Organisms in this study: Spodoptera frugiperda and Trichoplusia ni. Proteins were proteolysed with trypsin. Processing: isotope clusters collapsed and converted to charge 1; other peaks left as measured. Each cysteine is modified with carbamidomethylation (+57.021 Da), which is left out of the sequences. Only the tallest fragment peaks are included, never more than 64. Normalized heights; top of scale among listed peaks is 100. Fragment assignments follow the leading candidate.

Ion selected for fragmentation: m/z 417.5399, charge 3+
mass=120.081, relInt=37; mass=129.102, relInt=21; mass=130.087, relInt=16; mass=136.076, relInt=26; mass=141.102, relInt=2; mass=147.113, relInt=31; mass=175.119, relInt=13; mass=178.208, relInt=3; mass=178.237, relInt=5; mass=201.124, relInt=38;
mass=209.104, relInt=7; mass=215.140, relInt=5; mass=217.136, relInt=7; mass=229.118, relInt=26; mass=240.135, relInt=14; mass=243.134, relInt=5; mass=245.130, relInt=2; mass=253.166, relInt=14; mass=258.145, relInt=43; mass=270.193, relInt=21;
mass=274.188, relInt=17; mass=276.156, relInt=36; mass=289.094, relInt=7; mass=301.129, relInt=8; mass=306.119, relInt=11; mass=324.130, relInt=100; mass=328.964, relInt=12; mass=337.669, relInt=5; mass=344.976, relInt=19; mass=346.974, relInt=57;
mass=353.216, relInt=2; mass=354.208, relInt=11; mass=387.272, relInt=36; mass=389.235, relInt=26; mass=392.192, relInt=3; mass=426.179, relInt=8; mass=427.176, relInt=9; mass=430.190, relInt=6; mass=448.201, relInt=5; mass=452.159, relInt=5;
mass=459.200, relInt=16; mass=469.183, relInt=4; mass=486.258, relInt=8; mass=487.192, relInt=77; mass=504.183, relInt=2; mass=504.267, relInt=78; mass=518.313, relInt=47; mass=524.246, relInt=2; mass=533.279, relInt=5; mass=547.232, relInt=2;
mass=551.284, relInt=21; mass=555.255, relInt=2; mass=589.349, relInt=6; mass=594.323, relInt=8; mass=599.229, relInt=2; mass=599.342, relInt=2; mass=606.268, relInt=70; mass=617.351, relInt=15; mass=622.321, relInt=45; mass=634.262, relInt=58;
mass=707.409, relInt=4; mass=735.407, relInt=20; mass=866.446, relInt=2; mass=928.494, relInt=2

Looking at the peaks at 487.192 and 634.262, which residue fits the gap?
The gap is 147.070, which matches phenylalanine (F), residue mass 147.068.

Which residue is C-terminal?
Lysine [K].

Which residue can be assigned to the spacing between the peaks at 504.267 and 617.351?
The interval measures 113.084 and matches leucine or isoleucine (L/I), residue mass 113.084.

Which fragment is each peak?
147.11	y1 +K
276.16	y2 +E
504.27	y4 +DL
617.35	y5 +L
324.13	b3 +DAH
487.19	b4 +Y
634.26	b5 +F
129.10	y1-H2O
130.09	y1-NH3
258.15	y2-H2O
486.26	y4-H2O
599.34	y5-H2O
306.12	b3-H2O
469.18	b4-H2O
459.20	a4
606.27	a5
201.12	int. LD-CO
209.10	int. AH
215.14	int. LE-CO
229.12	int. LD
243.13	int. LE
301.13	int. HY
448.20	int. HYF
120.08	immonium F
136.08	immonium Y

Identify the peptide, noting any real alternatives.
#1 DAHYFLDLEK	99%

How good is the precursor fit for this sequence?
The expected m/z is 417.5399, making the error 0.0 ppm.